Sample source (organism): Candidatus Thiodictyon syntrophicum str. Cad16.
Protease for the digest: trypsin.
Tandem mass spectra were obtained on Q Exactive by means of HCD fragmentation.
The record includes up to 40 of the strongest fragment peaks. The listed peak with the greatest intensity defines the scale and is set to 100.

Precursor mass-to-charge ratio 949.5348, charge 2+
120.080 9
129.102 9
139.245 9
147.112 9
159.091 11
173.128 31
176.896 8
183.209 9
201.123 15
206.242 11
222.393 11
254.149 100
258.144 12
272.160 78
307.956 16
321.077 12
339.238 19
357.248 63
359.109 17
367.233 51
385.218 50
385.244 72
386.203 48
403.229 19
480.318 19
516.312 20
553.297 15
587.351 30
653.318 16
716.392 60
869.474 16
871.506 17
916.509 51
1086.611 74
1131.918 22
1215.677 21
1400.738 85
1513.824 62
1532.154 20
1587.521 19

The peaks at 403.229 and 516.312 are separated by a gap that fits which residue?
The two peaks differ by 113.083; this matches leucine or isoleucine (L/I), residue mass 113.084.

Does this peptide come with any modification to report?
No, none to report.

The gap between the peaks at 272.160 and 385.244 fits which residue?
Observed 113.084, residue mass 113.084, matched to leucine or isoleucine (L/I).

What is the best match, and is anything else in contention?
1. IASILGEQGISIEAIQQK, 0.99

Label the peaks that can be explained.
[(254.149, "b3-H2O"), (1400.738, "y13"), (272.160, "b3"), (1086.611, "y10"), (385.244, "b4"), (357.248, "a4"), (1513.824, "y14"), (716.392, "y6"), (916.509, "y8"), (367.233, "b4-H2O"), (385.218, "y3-H2O"), (386.203, "y3-NH3"), (173.128, "internal SI-CO"), (587.351, "y5"), (516.312, "y4"), (403.229, "y3"), (480.318, "b5-H2O"), (869.474, "b9"), (201.123, "internal SI"), (258.144, "y2-NH3"), (129.102, "y1-H2O"), (147.112, "y1")]

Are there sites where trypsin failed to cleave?
Zero missed sites.